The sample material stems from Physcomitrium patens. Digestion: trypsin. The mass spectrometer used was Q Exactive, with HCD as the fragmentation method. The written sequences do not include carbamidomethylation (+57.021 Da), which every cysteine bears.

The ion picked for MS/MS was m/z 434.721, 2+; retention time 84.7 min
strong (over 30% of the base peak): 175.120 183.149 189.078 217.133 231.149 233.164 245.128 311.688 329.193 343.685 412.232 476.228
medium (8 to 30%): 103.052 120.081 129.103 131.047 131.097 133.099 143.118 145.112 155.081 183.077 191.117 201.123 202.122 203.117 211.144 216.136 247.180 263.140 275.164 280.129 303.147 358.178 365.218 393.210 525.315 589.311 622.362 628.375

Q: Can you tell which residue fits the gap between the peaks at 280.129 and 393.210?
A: The distance between the peaks is 113.081, which fits the residue mass of leucine or isoleucine (L/I), 113.084.

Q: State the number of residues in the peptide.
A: 8 residues.

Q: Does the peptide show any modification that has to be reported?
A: Yep: cyclisation to pyroglutamate on the N-terminus and oxidation on M5.

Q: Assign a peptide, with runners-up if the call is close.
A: [Gln->pyro-Glu]-QAPIM[Oxidation]GPR
P(correct): 99%
Competing matches: none

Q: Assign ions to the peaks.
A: 175.120 [y1], 329.193 [y3], 476.228 [y4], 589.311 [y5], 343.685 [y6²⁺], 183.077 [b2], 280.129 [b3], 393.210 [b4], 412.232 [y4-CH4SO], 525.315 [y5-CH4SO], 622.362 [y6-CH4SO], 311.688 [y6-CH4SO²⁺], 155.081 [a2], 365.218 [a4], 358.178 [internal PIM[Oxidation]]

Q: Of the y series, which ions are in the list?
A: y1, y3, y4, y5 and y6.

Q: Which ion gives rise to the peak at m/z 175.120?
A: What appears at m/z 175.120 is y1, namely the last residue (R), charge 1+.

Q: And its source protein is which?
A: Uncharacterized protein (PHYPADRAFT_143643, A0ABF7PHH1), residues 130 to 137 (shared; other genes: 1).

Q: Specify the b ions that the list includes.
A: b2, b3 and b4.